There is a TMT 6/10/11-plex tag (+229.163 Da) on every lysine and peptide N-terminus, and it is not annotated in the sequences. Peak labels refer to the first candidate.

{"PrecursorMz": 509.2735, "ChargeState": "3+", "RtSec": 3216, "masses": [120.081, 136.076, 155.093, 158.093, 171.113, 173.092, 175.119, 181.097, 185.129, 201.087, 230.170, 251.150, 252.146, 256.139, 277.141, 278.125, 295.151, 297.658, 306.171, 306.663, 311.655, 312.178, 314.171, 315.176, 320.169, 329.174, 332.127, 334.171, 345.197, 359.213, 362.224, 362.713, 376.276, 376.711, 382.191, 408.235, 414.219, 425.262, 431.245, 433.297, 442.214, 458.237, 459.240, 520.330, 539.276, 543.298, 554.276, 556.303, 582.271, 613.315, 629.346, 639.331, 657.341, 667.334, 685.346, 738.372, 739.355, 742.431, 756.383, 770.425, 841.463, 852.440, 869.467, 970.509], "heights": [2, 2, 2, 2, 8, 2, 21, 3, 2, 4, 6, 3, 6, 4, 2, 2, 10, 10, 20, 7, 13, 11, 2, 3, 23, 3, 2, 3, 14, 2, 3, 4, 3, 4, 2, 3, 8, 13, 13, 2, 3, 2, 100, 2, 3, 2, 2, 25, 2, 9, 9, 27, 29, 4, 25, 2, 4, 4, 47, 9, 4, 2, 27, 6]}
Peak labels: 175.119 = y1+, 312.178 = y2+, 425.262 = y3+, 685.346 = y5+, 756.383 = y6+, 869.467 = y7+, 345.197 = b1+, 459.240 = b2+, 657.341 = b4+, 770.425 = b5+, 841.463 = b6+, 970.509 = b7+, 158.093 = y1-NH3+, 295.151 = y2-NH3+, 408.235 = y3-NH3+, 667.334 = y5-H2O+, 334.171 = y5-H2O++, 738.372 = y6-H2O+, 739.355 = y6-NH3+, 852.440 = y7-NH3+, 442.214 = b2-NH3+, 639.331 = b4-H2O+, 431.245 = a2+, 629.346 = a4+, 742.431 = a5+, 173.092 = internal-AE-CO, 185.129 = internal-LA, 201.087 = internal-AE, 251.150 = internal-LH, 314.171 = internal-LAE, 332.127 = internal-AEM, 382.191 = internal-MLH, 230.170 = cleaved tag
Putative peptide: DNPTLAEMLHR - 99%
Formula: C62[13C]4H109N18[15N]O20S; Mass error: +4.3 ppm; Bonds covered: 9 of 10; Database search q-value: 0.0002; Measured neutral mass: 1524.799 Da; Residues the ladder does not order: P3-T4

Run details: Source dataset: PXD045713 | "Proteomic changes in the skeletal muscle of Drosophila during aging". Sample species: Drosophila melanogaster. The peptides result from digestion with trypsin. Spectra from Orbitrap Fusion, fragmentation method HCD.